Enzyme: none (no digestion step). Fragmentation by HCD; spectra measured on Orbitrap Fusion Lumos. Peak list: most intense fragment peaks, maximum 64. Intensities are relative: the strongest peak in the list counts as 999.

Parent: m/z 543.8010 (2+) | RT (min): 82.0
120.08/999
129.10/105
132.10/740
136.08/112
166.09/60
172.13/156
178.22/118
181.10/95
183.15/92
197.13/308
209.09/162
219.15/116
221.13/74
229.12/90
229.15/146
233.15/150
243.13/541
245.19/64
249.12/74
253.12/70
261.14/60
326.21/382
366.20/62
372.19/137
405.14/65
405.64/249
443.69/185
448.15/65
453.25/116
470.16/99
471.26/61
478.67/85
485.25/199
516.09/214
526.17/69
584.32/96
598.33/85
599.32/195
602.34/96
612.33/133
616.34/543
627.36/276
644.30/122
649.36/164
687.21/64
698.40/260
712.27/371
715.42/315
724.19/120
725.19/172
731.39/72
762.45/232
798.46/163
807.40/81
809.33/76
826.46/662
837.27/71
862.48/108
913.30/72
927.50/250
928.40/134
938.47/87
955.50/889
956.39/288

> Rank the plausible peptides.
(-17.03)-QLFVRAQEL (very strong, 99%)

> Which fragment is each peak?
120.08 is imm. F | 955.50 is b8+ | 132.10 is y1+ | 826.46 is b7+ | 616.34 is y5+ | 243.13 is y2-H2O+ | 715.42 is y6+ | 197.13 is a2+ | 627.36 is b5+ | 698.40 is b6+ | 927.50 is a8+ | 485.25 is int(RAQE) | 599.32 is y5-NH3+ | 798.46 is a7+ | 372.19 is b3+ | 453.25 is b4-H2O+ | 862.48 is y7+ | 938.47 is b8-NH3+ | 598.33 is y5-H2O+ | 471.26 is b4+ | 261.14 is y2+

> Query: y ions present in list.
y1, y2, y5, y6 and y7.

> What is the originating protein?
Ubiquitin-like FUBI-ribosomal protein eS30 fusion protein (FAU, P62861), residues 2 to 10.

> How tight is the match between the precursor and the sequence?
m/z calculated: 543.8007. Resulting error: +0.5 ppm.